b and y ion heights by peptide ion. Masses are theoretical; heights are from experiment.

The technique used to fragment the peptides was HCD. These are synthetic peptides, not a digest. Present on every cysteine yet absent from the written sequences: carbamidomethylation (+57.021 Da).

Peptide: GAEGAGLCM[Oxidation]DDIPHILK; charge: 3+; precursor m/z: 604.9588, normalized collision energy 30
[129.066, 0.47] [b2]
[147.113, 0.19] [y1]
[187.144, 0.03] [y3^2]
[258.108, 0.15] [b3]
[260.197, 0.29] [y2]
[304.200, 0.11] [y5^2]
[315.130, 0.08] [b4]
[360.742, 0.03] [y6^2]
[373.281, 0.14] [y3]
[386.167, 0.07] [b5]
[418.255, 0.01] [y7^2]
[475.769, 0.02] [y8^2]
[510.340, 0.08] [y4]
[549.287, 0.06] [y9^2]
[607.393, 1.00] [y5]
[629.302, 0.57] [y10^2]
[685.844, 0.11] [y11^2]
[714.355, 0.24] [y12^2]
[720.477, 0.12] [y6]
[749.873, 0.08] [y13^2]
[778.384, 0.26] [y14^2]
[835.504, 0.08] [y7]
[842.905, 0.08] [y15^2]
[950.531, 0.14] [y8]
[1097.566, 0.12] [y9]
[1257.597, 0.09] [y10]

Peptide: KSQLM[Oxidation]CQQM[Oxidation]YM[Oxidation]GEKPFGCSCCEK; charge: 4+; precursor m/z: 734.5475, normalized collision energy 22
[147.113, 0.03] [y1]
[216.134, 0.04] [b2]
[344.193, 0.08] [b3]
[446.704, 0.14] [b7^2]
[457.277, 0.17] [b4]
[510.734, 0.49] [b8^2]
[535.877, 0.06] [y13^3]
[572.715, 0.13] [y9^2]
[584.251, 0.58] [b9^2]
[590.231, 0.16] [y14^3]
[604.312, 0.20] [b5]
[636.762, 0.04] [y10^2]
[639.243, 0.28] [y15^3]
[665.783, 0.15] [b10^2]
[681.929, 0.20] [y16^3]
[683.249, 0.09] [y5]
[724.616, 0.07] [y17^3]
[729.794, 0.65] [y12^2]
[739.301, 0.17] [b11^2]
[764.343, 0.09] [b6]
[777.959, 0.28] [y18^3]
[803.312, 0.77] [y13^2]
[826.971, 0.15] [y19^3]
[832.333, 0.06] [b13^2]
[864.666, 0.08] [y20^3]
[884.844, 1.00] [y14^2]
[887.345, 0.04] [b21^3]
[892.402, 0.16] [b7]
[900.301, 0.06] [y7]
[907.352, 0.05] [y21^3]
[958.361, 0.46] [y15^2]
[1020.460, 0.10] [b8]
[1022.391, 0.13] [y16^2]
[1144.422, 0.05] [y9]
[1167.495, 0.08] [b9]

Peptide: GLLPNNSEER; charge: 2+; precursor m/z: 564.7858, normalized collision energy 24
[171.113, 0.10] [b2]
[175.119, 0.01] [y1]
[284.197, 0.14] [b3]
[304.162, 0.01] [y2]
[423.191, 1.00] [y7^2]
[433.204, 0.01] [y3]
[479.733, 0.31] [y8^2]
[520.236, 0.02] [y4]
[536.275, 0.02] [y9^2]
[634.279, 0.02] [y5]
[748.322, 0.03] [y6]
[845.375, 0.79] [y7]
[958.459, 0.03] [y8]

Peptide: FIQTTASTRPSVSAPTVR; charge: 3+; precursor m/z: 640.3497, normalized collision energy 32
[175.119, 0.15] [y1]
[236.648, 0.03] [y4^2]
[261.160, 0.27] [b2]
[274.187, 0.01] [y2]
[389.218, 0.12] [b3]
[457.259, 0.02] [y9^2]
[472.288, 0.10] [y4]
[490.266, 0.03] [b4]
[503.769, 0.01] [b9^2]
[535.309, 0.04] [y10^2]
[543.325, 0.03] [y5]
[585.833, 0.07] [y11^2]
[595.812, 0.09] [b11^2]
[629.349, 0.32] [y12^2]
[630.357, 0.21] [y6]
[664.868, 0.40] [y13^2]
[715.392, 0.51] [y14^2]
[724.381, 0.01] [b14^2]
[749.383, 0.01] [b7]
[765.915, 0.86] [y15^2]
[816.457, 0.02] [y8]
[823.431, 0.02] [b16^2]
[829.945, 1.00] [y16^2]
[886.487, 0.03] [y17^2]
[913.510, 0.14] [y9]

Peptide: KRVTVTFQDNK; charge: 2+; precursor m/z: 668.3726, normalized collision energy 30
[147.113, 0.32] [y1]
[261.156, 0.98] [y2]
[285.203, 0.09] [b2]
[376.183, 0.34] [y3]
[504.241, 0.15] [y4]
[538.298, 0.27] [b9^2]
[584.388, 0.19] [b5]
[595.320, 0.19] [b10^2]
[604.325, 0.22] [y10^2]
[685.436, 0.18] [b6]
[752.357, 0.17] [y6]
[832.504, 0.35] [b7]
[960.562, 0.46] [b8]
[1051.542, 0.07] [y9]
[1075.589, 1.00] [b9]
[1189.632, 0.18] [b10]
[1207.643, 0.10] [y10]

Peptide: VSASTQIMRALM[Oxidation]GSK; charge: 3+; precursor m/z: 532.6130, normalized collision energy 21
[147.113, 0.01] [y1]
[187.108, 0.21] [b2]
[258.145, 0.01] [b3]
[345.177, 0.01] [b4]
[389.716, 0.01] [y7^2]
[455.236, 0.02] [y8^2]
[511.778, 0.01] [y9^2]
[523.277, 0.02] [b10^2]
[575.807, 0.03] [y10^2]
[626.331, 0.08] [y11^2]
[669.847, 0.26] [y12^2]
[705.366, 1.00] [y13^2]
[748.882, 0.86] [y14^2]

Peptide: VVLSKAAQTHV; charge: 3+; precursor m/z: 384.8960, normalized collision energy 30
[118.086, 0.32] [y1]
[199.144, 0.37] [b2]
[255.145, 0.46] [y2]
[335.218, 0.02] [b7^2]
[356.193, 0.22] [y3]
[377.714, 0.52] [y7^2]
[421.230, 0.65] [y8^2]
[477.772, 0.64] [y9^2]
[484.251, 0.10] [y4]
[518.301, 0.03] [b10^2]
[527.306, 0.17] [y10^2]
[555.289, 0.47] [y5]
[626.326, 1.00] [y6]
[754.421, 0.26] [y7]
[841.453, 0.36] [y8]